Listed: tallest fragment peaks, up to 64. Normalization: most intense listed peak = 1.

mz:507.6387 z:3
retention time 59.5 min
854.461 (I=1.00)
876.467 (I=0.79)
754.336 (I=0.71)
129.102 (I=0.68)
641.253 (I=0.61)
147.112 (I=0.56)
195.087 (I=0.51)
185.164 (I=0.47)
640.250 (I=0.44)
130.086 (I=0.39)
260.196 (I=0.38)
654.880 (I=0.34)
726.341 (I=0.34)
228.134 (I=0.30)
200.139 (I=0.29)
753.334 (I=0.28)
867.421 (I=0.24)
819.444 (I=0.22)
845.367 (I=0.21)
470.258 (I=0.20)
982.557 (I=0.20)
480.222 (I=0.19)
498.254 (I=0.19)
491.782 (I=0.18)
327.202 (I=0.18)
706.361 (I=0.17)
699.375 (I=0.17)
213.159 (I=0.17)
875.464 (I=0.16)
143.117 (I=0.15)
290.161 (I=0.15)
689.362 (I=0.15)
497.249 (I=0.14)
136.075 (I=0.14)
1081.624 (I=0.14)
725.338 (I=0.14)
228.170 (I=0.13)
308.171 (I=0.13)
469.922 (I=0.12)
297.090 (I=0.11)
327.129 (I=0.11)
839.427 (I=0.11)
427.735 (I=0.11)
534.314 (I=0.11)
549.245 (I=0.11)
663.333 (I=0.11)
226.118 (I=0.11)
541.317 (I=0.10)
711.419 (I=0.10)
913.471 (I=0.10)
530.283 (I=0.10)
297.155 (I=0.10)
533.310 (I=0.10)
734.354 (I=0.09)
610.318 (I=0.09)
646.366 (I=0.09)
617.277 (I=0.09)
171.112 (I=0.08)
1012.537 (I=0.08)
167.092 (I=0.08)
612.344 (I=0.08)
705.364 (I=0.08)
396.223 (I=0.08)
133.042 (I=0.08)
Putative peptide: VLNIVKPNIAHFR (confidence 99%)
Modifications: none | Formula: C71H117N21O16 | Theoretical neutral mass: 1519.8987 Da | Share of listed intensity explained: 23% | Bond coverage: 7 of 12 | Precursor neutral mass: 1519.894 Da | Order taken from the database: P7-I9, A10-R13
Assigned peaks: y4 530.283; y7 +PNI 854.461; y7^2+ 427.735; y8 +K 982.557; y8^2+ 491.782; y9 +V 1081.624; y9^2+ 541.317; y11^2+ +NI 654.880; y12^2+ +L 711.419; b2 +VL 213.159; b3 +N 327.202; y11-17^2+ 646.366; a2 185.164; internal-PNIA 396.223
Another precursor seems to contribute: IPQAVVDVSSHLQK, charge 3, m/z 507.62; its peaks: y1 147.112; y5 612.344; y6 699.375; y8 913.471; y9 1012.537

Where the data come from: The sample was prepared from Homo sapiens. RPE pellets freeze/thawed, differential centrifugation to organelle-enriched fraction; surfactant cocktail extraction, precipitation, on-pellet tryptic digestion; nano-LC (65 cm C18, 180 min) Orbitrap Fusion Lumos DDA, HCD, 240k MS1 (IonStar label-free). Recorded for this sample: material: retinal pigment epithelium, organelle-enriched fraction; clinical group: early AMD (Minnesota Grading System stage 2). Enzyme used for proteolysis: trypsin. The peptides were measured on Orbitrap Fusion Lumos.